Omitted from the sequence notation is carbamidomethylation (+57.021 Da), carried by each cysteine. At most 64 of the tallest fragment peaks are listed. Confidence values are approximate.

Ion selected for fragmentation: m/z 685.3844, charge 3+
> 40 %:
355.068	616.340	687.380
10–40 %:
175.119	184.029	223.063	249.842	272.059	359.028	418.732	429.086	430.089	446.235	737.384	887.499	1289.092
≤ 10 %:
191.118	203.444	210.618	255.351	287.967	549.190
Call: AFPANVNVAAVLSLAGIGVDR (strong, 90%)
Modifications: none; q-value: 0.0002; Protein match: L-aspartate dehydrogenase (nadX, A0A060HLV1); Residues: 193-213; Precursor neutral mass: 2053.131 Da; Stretches of unproven order: A1-L12, S13-L14, G16-I17, G18-D20
Peak identities: {"616.340": "y6", "687.380": "y7", "887.499": "y9", "446.235": "y4", "175.119": "y1", "191.118": "a2"}

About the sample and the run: Taxonomy: Nitrososphaera viennensis EN76. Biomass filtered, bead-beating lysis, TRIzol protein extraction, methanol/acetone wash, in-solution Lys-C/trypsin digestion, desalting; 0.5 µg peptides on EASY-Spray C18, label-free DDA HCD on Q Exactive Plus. Recorded for this sample: strain: EN76; material: cells; treatment: copper limitation (TETA chelator); time: 13 days; extract: TRIzol protein extract. The peptides come from proteins digested with trypsin. Mass spectrometer used: Q Exactive Plus. Fragment m/z values are singly charged equivalents where a charge could be assigned, and as recorded otherwise.